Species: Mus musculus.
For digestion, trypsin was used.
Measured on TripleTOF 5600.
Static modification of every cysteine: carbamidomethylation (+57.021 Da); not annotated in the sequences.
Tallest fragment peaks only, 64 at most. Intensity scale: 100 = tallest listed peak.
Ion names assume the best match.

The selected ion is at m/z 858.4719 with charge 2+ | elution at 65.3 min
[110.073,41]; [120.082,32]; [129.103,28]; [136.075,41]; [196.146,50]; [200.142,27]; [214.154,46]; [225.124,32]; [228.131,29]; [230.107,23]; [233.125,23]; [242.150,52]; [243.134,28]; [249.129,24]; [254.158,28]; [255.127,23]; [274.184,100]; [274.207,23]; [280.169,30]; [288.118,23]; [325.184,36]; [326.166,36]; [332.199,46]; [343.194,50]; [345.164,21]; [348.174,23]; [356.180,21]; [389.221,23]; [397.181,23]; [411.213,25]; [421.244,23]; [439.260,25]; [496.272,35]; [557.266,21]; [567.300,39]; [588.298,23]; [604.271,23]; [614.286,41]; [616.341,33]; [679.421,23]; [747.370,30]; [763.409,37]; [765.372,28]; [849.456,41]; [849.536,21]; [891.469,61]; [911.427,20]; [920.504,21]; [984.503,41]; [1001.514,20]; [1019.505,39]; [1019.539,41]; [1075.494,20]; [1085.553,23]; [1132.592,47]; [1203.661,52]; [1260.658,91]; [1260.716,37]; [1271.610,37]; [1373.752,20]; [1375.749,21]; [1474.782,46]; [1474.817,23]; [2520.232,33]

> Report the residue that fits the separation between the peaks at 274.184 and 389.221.
For a gap of 115.037, the match is aspartate (D), with residue mass 115.027.

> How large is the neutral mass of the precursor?
1714.929 Da; that is (m/z − 1.00728) times 2.

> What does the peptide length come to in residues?
It contains 15 residues.

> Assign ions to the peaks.
274.18: y2+
389.22: y3+
616.34: y5+
763.41: y6+
891.47: y7+
1019.54: y8+
1132.59: y9+
1203.66: y10+
1260.66: y11+
1373.75: y12+
1474.82: y13+
242.15: b2+
343.19: b3+
1001.51: y8-H2O+
225.12: b2-NH3+
325.18: b3-H2O+
326.17: b3-NH3+
439.26: b4-NH3+
496.27: b5-NH3+
679.42: b7-H2O+
214.15: a2+
849.46: precursor-H2O++
120.08: F immonium

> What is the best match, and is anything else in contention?
1. QLTLGALQQFNLDVR (prob. 0.99)

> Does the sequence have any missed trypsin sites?
There are none.

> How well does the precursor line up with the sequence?
That is an error of -4.3 ppm, since the calculated m/z is 858.4756.

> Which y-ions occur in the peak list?
y2, y3, y5, y6, y7, y8, y9, y10, y11, y12 and y13.